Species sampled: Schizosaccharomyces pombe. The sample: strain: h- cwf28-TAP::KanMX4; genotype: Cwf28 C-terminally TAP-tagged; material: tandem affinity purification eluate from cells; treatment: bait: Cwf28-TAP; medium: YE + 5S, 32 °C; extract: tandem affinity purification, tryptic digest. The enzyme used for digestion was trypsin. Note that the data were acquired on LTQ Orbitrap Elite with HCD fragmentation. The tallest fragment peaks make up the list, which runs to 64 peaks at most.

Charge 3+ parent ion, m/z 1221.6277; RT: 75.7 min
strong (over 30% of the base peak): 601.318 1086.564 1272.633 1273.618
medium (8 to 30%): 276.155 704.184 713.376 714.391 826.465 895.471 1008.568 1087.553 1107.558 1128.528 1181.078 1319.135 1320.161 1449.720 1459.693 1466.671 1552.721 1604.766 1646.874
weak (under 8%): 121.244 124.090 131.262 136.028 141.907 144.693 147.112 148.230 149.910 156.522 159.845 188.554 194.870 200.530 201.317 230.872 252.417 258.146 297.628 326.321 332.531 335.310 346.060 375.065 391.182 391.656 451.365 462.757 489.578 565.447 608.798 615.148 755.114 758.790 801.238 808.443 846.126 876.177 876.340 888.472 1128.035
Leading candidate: IAVATADAISIFEFPVSSSGLQSVGEPTSSIPIDEK
Chance of being right: 90%
Mods: none
Calculated monoisotopic mass: 3661.8615 Da
Error: -0.1 ppm
Share of listed intensity explained: 48%
Backbone bonds with an ion: 13 of 35
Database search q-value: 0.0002
Protein match: Pre-mRNA-processing factor 19 (prp19, O14011)
Residues: 262-297
Observed mass: 3661.861 Da
Order not shown by the fragments: I1-A8, S10-I11, F12-E13, P15-V24, G25-E26, P27-T28, P32-I33
Explained peaks: 147.112 -> y1, 258.146 -> y2-H2O, 276.155 -> y2, 391.182 -> y3, 601.318 -> y5, 713.376 -> b8, 714.391 -> y6, 808.443 -> b9-H2O, 826.465 -> b9, 888.472 -> y8, 1008.568 -> b11-H2O, 1086.564 -> y10, 1107.558 -> y22^2, 1181.078 -> y23^2, 1272.633 -> y12, 1319.135 -> y25^2